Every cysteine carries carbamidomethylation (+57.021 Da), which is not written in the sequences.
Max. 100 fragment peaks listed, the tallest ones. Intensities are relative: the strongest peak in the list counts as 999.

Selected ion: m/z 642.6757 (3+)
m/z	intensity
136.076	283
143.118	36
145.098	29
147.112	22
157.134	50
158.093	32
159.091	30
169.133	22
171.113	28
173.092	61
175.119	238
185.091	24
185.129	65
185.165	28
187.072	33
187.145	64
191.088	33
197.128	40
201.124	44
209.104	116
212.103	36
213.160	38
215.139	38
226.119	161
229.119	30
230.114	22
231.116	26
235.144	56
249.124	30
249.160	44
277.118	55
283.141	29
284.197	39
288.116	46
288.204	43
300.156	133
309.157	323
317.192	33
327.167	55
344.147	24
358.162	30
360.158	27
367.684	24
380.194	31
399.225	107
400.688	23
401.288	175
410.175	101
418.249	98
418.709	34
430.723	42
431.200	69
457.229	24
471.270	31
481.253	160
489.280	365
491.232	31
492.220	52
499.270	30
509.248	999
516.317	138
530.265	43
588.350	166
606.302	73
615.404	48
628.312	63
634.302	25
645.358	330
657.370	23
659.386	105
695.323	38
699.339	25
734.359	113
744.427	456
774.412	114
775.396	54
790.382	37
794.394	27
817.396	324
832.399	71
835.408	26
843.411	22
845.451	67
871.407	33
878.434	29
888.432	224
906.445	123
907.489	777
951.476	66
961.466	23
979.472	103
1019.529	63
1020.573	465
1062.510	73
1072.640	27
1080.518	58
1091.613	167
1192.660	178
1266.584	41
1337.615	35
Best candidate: HASNVPQTALYVEDLLR [confident]
Formula: C85H136N24O27
Calculated monoisotopic mass: 1925.0007 Da
Precursor mass error: +2.4 ppm
Backbone bonds with an ion: 14 of 16
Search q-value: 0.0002
Species: Streptomyces rimosus
Precursor neutral mass: 1925.005 Da
Residues the ladder does not order: H1-A2, S3-N4
Peak labels:
175.12  y1
288.20  y2
401.29  y3
516.32  y4
645.36  y5
744.43  y6
907.49  y7
1020.57  y8
1091.61  y9
1192.66  y10
209.10  b2
410.18  b4
509.25  b5
606.30  b6
734.36  b7
367.68  b7^2
835.41  b8
906.45  b9
1019.53  b10
158.09  y1-NH3
492.22  b5-NH3
817.40  b8-H2O
888.43  b9-H2O
481.25  a5
145.10  TA-CO internal
157.13  AL-CO internal
169.13  VP-CO internal
173.09  TA internal
185.13  AL internal
197.13  VP internal
201.12  VE-CO internal
212.10  QT-H2O internal
226.12  PQ internal
229.12  VE internal
230.11  QT internal
309.16  PQT-H2O internal
327.17  PQT internal
344.15  VED internal
358.16  EDL internal
457.23  VEDL internal
136.08  Y immonium

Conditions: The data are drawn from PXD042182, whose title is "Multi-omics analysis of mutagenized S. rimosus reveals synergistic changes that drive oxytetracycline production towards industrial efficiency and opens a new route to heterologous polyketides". Sample from Streptomyces rimosus subsp. rimosus. The sample: material: cells. Cleavage enzyme: trypsin. Acquisition instrument: Q Exactive HF. The software merged each recognised isotope cluster into one peak at charge 1.